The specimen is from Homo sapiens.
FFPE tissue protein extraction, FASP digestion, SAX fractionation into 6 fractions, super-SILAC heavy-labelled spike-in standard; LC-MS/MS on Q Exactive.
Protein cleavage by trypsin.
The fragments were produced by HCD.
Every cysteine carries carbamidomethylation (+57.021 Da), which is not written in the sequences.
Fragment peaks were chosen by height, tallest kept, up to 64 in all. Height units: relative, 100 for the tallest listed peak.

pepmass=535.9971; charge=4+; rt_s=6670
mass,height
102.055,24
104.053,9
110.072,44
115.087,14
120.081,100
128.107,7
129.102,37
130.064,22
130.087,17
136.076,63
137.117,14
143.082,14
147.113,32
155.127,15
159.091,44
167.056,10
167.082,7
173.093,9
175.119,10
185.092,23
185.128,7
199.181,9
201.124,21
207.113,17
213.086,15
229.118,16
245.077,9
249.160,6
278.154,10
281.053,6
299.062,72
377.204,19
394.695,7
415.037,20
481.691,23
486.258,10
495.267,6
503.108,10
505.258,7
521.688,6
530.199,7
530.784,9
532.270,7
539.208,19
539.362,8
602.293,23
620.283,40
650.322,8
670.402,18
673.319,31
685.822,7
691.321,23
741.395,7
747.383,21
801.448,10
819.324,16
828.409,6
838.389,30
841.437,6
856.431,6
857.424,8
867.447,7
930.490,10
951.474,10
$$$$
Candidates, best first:
1. DPDDHTVCHLLFAN(+0.98)QTEK | probable
2. DPDDHTVCHLLFANQ(+0.98)TEK | outside chance
The peaks do not settle the modification site.
Chemical formula: C91H137N25O33S | Matched intensity: 42% | Cleavages seen: 9 of 17 | Protein match: NADH-cytochrome b5 reductase 3 (CYB5R3, P00387) | Species: Homo sapiens | Residues the ladder does not order: D1-P2, D3-H9, T16-E17
Fragment matches (top candidate): imm F (120.081), imm H (110.072), y5 (620.283), y1-H2O (129.102), y1 (147.113), y6-H2O (673.319), y7 (838.389), imm E (102.055), y6 (691.321), a2 (185.092), y3 (377.204), b9++ (539.208), y1-NH3 (130.087), b2 (213.086), y8 (951.474), b9-H2O++ (530.199), y4 (505.258)